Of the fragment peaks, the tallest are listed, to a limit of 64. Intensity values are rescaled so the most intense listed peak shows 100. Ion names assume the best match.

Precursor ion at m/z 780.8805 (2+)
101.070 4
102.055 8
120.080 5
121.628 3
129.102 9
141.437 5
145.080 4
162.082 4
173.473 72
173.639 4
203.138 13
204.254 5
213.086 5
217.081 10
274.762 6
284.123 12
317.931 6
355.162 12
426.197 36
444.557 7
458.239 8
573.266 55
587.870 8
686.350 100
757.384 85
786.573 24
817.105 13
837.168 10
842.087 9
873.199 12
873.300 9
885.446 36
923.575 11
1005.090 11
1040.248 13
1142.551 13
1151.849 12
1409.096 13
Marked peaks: 203.138: y2 +IA, 213.086: b2 +DP, 284.123: b3 +A, 355.162: b4 +A, 426.197: b5 +A, 573.266: b6 +F, 686.350: b7 +L, 757.384: b8 +A, 885.446: b9 +Q, 1142.551: b11 +QE, 217.081: internal ES, 458.239: internal PAAAF, 101.070: imm. Q, 102.055: imm. E, 120.080: imm. F
Proposed peptides:
- DPAAAFLAQQESEIA (secure)
Calculated mass: 1559.7468 Da
Mass error: -0.2 ppm
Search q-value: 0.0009
Order not shown by the fragments: D1-P2, Q10-E11, S12-E13, I14-A15

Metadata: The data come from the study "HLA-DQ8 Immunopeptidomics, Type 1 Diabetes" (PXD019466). Taxonomy: Homo sapiens. No protease was added before measurement. MS/MS acquired on Orbitrap Fusion.